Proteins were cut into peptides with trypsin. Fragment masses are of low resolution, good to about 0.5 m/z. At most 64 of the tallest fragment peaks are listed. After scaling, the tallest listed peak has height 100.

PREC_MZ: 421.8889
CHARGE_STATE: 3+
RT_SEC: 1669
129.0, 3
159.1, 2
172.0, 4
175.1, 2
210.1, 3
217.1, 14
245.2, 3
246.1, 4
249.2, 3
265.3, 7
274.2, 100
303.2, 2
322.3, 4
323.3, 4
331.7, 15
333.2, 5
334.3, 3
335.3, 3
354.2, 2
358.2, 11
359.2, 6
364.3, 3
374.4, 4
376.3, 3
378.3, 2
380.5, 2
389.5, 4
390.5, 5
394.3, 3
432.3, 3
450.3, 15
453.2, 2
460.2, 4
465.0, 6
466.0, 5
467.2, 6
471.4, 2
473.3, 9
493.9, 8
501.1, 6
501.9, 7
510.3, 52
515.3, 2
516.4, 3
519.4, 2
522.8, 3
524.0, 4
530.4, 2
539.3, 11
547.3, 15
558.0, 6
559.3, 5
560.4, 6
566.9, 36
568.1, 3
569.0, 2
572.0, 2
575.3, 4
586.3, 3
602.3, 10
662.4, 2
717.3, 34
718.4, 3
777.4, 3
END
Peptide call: MINKDDPFRK (prob. 0.99)
Chemical formula: C55H90N16O16S | Mass error: +0.6 ppm | Share of listed intensity explained: 60% | Bonds covered: 7 of 9 | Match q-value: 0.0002 | Precursor neutral mass: 1262.645 Da | Stretches of unproven order: N3-K4, R9-K10
What each peak is: 274.2 is y4++; 510.3 is y8++; 566.9 is y9++; 717.3 is b6; 331.7 is y5++; 450.3 is y3; 547.3 is y4; 217.1 is a2; 602.3 is b5; 718.4 is b6 isotope; 777.4 is y6; 432.3 is y3-H2O; 245.2 is b2; 662.4 is y5; 303.2 is y2